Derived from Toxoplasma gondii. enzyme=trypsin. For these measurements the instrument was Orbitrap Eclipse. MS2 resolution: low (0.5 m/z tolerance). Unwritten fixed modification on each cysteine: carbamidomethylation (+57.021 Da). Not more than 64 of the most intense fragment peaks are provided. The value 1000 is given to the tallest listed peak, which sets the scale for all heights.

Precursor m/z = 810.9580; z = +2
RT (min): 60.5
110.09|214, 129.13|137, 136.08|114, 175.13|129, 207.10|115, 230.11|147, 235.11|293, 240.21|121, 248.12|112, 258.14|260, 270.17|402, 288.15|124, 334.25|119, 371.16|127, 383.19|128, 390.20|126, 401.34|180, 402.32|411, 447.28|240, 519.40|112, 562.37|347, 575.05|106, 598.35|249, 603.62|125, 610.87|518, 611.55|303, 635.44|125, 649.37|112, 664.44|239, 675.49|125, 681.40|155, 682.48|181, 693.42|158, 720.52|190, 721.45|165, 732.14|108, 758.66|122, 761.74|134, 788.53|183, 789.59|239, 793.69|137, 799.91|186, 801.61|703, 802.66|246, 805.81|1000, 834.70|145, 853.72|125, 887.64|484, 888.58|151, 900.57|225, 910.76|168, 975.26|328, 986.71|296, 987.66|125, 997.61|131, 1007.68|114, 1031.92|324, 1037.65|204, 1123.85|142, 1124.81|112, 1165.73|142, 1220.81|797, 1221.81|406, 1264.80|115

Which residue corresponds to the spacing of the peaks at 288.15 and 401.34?
The interval measures 113.19 and matches leucine or isoleucine (L/I), residue mass 113.08.

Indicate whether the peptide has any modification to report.
No modifications to list.

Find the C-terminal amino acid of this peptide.
Residue: arginine (R).

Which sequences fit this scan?
VSTLPHVVLLDSNAR, very strong

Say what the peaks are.
* 1220.81 = y11
* 801.61 = prec-H2O 2+
* 610.87 = y11 2+
* 887.64 = y8
* 1221.81 = y11 iso1
* 270.17 = b3-H2O
* 562.37 = y5
* 986.71 = y9
* 447.28 = y4
* 110.09 = imm H
* 788.53 = y7
* 401.34 = b4
* 888.58 = y8 iso1
* 1123.85 = y10
* 761.74 = y14 2+
* 175.13 = y1
* 987.66 = y9 iso1
* 635.44 = b6
* 675.49 = y6
* 288.15 = b3
* 1124.81 = y10 iso1

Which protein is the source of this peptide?
Apicoplast-associated thioredoxin family protein Atrx1 (TGME49_312110, S8EUK3), residues 472 to 486.